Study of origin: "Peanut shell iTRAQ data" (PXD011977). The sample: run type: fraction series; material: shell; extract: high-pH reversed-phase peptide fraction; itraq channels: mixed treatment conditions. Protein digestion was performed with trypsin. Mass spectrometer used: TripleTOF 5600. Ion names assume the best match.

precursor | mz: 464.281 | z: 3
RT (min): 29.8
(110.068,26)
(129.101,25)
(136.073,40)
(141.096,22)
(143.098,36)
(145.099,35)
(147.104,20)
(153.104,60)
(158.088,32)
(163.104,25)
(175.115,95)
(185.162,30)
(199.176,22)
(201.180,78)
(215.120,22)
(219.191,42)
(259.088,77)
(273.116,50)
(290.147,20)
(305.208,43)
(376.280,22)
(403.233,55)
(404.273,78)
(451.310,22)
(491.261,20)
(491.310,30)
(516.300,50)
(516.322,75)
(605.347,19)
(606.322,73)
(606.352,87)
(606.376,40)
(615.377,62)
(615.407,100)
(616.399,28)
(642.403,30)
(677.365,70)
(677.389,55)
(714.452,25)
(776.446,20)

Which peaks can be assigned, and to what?
290.15 -> y2+ +DR; 403.23 -> y3+ +I; 516.32 -> y4+ +L; 615.38 -> y5+ +V; 714.45 -> y6+ +V; 404.27 -> b1+ +(itraq8)-V; 491.31 -> b2+ +S; 677.39 -> b4+ +DA; 776.45 -> b5+ +V; 273.12 -> y2-NH3+; 376.28 -> a1+

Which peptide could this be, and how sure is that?
(itraq8)-VSDAVVLIDR [very high, 99%]

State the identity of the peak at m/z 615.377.
The peak at m/z 615.377 is assigned to y5+, which represents the last 5 residues (VLIDR), charge 1+.

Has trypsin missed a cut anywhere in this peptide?
Count: 0.

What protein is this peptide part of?
Uridine 5'-monophosphate synthase (Ahy_A08g040525, A0A445BZF6), residues 137 to 146 (other genes whose proteins hold it: 1).

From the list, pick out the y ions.
y2, y3, y4, y5 and y6.